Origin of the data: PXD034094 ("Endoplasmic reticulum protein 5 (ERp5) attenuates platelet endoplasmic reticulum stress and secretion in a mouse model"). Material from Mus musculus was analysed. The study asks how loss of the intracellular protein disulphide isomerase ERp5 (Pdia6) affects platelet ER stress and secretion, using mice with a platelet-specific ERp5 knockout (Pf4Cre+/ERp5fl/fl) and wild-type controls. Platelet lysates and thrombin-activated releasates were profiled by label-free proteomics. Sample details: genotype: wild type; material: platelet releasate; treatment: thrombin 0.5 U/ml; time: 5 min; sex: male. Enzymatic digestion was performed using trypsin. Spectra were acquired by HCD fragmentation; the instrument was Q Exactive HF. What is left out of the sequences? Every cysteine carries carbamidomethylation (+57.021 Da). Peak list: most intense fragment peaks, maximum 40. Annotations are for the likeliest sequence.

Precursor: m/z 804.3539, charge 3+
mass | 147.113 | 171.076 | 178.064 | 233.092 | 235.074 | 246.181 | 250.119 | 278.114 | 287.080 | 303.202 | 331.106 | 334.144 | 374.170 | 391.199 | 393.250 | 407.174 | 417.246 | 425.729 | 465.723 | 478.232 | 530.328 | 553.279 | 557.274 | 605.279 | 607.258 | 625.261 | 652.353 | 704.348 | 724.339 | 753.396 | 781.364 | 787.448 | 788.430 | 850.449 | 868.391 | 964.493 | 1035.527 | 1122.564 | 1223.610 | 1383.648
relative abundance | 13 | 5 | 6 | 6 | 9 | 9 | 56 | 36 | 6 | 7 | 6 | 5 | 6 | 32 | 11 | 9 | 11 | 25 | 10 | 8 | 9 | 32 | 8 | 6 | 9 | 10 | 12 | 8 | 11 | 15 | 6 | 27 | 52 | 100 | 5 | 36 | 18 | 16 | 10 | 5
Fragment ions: y1 147.11; y2 246.18; y3 393.25; y4 553.28; y5 652.35; y6 753.40; y7 850.45; y7^2 425.73; y8 964.49; y9 1035.53; y10 1122.56; y11 1223.61; y12 1383.65; b2 278.11; b3 391.20; b4 478.23; b5 625.26; b6 724.34; b7 781.36; b8 868.39; b3-NH3 374.17; b5-H2O 607.26; a2 250.12; internal SM[+15.9949] 235.07; internal SM[+15.9949]V 334.14; internal VCF 407.17; internal PTVCF 605.28; internal PTVCFV 704.35
Top candidate: NYLSM[+15.9949]VGSCCTSANPTVCFVK [very high, 99%]
PTMs: oxidation on M5; Theoretical neutral mass: 2410.0426 Da; Cleavages seen: 19 of 20; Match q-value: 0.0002; Protein match: Vitamin D-binding protein (Gc, P21614); Organism: Mus musculus; Observed mass: 2410.040 Da; Residues the ladder does not order: N1-Y2